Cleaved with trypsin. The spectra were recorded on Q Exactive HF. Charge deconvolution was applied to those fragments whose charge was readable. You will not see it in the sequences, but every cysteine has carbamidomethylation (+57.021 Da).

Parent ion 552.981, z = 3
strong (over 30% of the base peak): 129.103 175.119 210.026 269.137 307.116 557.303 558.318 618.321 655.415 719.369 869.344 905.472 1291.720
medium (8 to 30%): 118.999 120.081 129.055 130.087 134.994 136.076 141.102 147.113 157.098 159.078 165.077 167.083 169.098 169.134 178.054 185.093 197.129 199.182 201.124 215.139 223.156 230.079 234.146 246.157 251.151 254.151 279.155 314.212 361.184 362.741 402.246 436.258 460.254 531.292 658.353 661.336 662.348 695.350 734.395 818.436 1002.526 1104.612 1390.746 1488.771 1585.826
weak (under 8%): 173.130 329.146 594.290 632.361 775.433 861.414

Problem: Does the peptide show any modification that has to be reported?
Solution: The answer is no.

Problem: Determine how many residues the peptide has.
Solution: 15 residues.

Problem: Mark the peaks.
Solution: y1+ 175.119, y3+ 402.246, y4+ 531.292, y5+ 618.321, b6+ 655.415, y6+ 719.369, y7+ 818.436, y8+ 905.472, y9+ 1002.526

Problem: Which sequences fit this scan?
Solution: KVKDALPSVTSEQVR
Assignment confidence: 99%

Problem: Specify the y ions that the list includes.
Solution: y1, y3, y4, y5, y6, y7, y8 and y9.

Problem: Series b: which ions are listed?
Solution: b6.